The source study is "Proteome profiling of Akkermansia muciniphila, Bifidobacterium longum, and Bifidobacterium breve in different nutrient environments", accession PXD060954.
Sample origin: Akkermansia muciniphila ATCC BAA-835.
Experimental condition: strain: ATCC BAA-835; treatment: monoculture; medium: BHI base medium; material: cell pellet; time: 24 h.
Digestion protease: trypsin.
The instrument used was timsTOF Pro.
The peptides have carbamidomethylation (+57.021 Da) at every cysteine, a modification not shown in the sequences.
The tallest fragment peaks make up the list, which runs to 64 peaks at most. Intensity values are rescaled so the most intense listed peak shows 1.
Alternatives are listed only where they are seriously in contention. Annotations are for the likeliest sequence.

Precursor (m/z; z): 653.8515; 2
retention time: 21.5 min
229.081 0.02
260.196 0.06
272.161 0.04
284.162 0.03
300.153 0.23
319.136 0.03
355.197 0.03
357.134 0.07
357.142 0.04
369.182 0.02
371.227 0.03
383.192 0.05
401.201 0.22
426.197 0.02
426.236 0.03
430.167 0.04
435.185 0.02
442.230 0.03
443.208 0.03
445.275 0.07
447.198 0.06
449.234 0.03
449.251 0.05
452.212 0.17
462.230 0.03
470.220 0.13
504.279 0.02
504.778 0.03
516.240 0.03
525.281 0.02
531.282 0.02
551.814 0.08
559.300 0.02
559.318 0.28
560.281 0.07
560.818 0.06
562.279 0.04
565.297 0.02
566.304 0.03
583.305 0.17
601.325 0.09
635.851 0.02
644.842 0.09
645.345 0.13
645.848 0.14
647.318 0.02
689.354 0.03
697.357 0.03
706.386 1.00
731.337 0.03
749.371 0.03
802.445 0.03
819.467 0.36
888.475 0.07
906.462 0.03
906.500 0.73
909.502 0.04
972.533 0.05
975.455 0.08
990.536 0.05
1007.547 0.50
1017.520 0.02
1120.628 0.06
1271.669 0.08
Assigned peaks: 706.386 [y6], 906.500 [y8], 1007.547 [y9], 819.467 [y7], 559.318 [y5], 300.153 [b3], 401.201 [b4], 583.305 [b6-H2O], 645.848 [prec-NH3^2 13C], 645.345 [prec-NH3^2], 470.220 [b5-H2O], 644.842 [prec-H2O^2], 551.814 [y10-H2O^2], 445.275 [y4], 447.198 [internal FNGQ], 560.818 [y10^2], 260.196 [y2], 1120.628 [y10], 383.192 [b4-H2O], 272.161 [a3], 689.354 [y6-NH3], 319.136 [internal FNG], 371.227 [y3-NH3], 802.445 [y7-NH3], 462.230 [internal SIFN], 504.279 [y9^2]
Best candidate: DALTSIFNGQIK, secure
Modified residues: none
Calculated mass: 1305.6929 Da
Precursor mass error: -3.4 ppm
Cleavages seen: 8 of 11
Organism: Akkermansia muciniphila
Stretches of unproven order: D1-A2, G9-Q10, I11-K12